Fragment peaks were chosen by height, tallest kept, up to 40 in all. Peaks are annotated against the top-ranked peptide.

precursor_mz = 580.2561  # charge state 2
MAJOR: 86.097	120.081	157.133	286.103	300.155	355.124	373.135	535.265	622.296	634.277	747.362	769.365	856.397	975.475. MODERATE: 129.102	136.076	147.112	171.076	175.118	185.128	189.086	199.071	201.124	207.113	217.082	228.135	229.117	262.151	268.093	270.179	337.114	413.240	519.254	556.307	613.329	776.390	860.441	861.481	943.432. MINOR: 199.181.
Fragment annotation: 175.118 y1 | 262.151 y2 | 535.265 y4 | 622.296 y5 | 769.365 y6 | 856.397 y7 | 943.432 y8 | 217.082 b2 | 199.071 b2-H2O | 286.103 b3-H2O | 373.135 b4-H2O | 189.086 a2 | 201.124 internal LS | 86.097 imm. L/I | 120.081 imm. F
Assignment: (+27.99)-STSSFSC(+57.02)LSR - 75%; else S(+27.99)TSSFSC(+57.02)LSR - 10%; else ST(+27.99)SSFSC(+57.02)LSR - 5%
These differ only in where the modification sits.
Protein match: Keratin, type II cytoskeletal 2 epidermal (KRT2, P35908) | Position in protein: 36-45 | Species: Homo sapiens | Precursor neutral mass: 1158.498 Da

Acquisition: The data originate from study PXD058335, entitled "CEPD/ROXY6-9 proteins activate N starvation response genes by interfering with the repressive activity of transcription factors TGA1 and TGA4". Sample organism: Arabidopsis thaliana. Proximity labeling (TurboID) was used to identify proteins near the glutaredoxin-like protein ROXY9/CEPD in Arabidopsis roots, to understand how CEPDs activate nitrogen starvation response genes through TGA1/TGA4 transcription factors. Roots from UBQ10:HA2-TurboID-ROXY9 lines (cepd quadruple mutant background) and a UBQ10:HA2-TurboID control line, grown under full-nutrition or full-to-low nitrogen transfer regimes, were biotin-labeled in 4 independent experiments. Sample details: strain: Col-0; material: root; treatment: biotin 150 µM, 1 h; extract: streptavidin pull-down of biotinylated proteins. Proteins were proteolysed with trypsin. Source instrument: Q Exactive HF. The software merged each recognised isotope cluster into one peak at charge 1.